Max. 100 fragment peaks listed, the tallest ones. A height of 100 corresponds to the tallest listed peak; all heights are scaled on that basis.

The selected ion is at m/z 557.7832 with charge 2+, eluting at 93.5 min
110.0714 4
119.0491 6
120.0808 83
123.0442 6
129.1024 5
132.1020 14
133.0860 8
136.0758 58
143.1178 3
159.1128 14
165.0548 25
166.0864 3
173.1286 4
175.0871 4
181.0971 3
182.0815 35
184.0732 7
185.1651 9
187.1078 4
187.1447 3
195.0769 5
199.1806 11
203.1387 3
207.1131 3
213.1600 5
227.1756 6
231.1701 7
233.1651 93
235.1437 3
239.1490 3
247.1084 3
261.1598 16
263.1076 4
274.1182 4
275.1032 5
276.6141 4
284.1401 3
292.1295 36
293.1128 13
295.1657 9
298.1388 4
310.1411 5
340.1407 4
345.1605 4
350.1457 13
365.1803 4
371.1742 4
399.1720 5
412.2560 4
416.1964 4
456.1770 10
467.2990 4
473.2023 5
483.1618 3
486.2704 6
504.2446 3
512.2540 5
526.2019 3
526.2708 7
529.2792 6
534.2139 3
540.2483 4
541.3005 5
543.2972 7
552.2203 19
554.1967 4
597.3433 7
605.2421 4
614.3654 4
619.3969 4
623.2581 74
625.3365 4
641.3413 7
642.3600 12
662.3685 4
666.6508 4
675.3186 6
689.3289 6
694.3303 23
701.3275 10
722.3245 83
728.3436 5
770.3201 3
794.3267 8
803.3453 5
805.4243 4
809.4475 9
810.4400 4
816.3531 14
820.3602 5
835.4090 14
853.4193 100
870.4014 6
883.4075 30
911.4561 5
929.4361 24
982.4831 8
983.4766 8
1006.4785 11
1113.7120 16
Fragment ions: 182.0815 is y1 +Y, 310.1411 is y2 +Q, 473.2023 is y3 +Y, 227.1756 is b2 +LL, 412.2560 is b4 +AN, 543.2972 is b5 +M, 642.3600 is b6 +V, 805.4243 is b7 +Y, 292.1295 is y2-H2O, 293.1128 is y2-NH3, 456.1770 is y3-NH3, 526.2708 is b5-NH3, 625.3365 is b6-NH3, 199.1806 is a2, 136.0758 is imm. Y
Shortlist:
1. LLANMVYQY (0.90)
Mods: none | Molecular formula: C52H79N11O14S | Theoretical neutral mass: 1113.5529 Da | Matched intensity: 18% | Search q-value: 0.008 | Measured neutral mass: 1113.552 Da

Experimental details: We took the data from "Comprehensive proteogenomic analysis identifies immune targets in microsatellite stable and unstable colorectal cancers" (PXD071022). The biological material was derived from Homo sapiens. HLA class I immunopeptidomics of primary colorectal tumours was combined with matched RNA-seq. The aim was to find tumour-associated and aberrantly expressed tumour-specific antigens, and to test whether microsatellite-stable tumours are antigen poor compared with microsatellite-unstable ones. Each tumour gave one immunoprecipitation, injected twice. Recorded for this sample: material: primary tumor tissue (colon); clinical group: colorectal adenocarcinoma; extract: HLA class I peptides (W6/32 immunoprecipitation). Enzyme: none (no digestion step). Measurements were performed with Orbitrap Ascend as the instrument.